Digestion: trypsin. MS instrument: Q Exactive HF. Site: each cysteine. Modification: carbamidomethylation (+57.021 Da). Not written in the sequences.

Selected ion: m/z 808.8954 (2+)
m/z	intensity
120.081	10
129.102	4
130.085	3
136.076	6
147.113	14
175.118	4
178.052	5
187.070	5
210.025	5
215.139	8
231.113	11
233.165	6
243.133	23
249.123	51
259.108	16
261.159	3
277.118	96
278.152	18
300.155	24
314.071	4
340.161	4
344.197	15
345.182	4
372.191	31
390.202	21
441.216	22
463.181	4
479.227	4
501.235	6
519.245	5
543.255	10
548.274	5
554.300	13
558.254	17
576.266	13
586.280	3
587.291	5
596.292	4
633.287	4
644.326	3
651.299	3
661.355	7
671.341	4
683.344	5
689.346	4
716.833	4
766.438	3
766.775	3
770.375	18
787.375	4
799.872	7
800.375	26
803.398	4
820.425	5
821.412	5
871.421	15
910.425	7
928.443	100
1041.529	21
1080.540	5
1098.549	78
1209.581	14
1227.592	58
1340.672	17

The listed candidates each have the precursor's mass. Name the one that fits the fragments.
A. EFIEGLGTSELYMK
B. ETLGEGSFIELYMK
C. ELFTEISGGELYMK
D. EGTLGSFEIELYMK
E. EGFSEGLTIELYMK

The answer is A, EFIEGLGTSELYMK.

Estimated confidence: almost certain, 99%
Ions assigned: [(120.08, "imm(F)"), (129.10, "y1-H2O"), (130.09, "y1-NH3"), (136.08, "imm(Y)"), (147.11, "y1"), (187.07, "int EG"), (215.14, "int IE-CO"), (233.17, "int FI-CO"), (243.13, "int IE"), (249.12, "a2"), (259.11, "b2-H2O"), (261.16, "int FI"), (277.12, "b2"), (278.15, "y2"), (300.16, "int IEG"), (372.19, "b3-H2O"), (390.20, "b3"), (441.22, "y3"), (501.24, "b4-H2O"), (519.25, "b4"), (548.27, "a5"), (554.30, "y4"), (558.25, "b5-H2O"), (576.27, "b5"), (661.36, "a6"), (671.34, "b6-H2O"), (683.34, "y5"), (689.35, "b6"), (770.38, "y6"), (871.42, "y7"), (910.43, "y8-H2O"), (928.44, "y8"), (1041.53, "y9"), (1080.54, "y10-H2O"), (1098.55, "y10"), (1209.58, "y11-H2O"), (1227.59, "y11"), (1340.67, "y12")]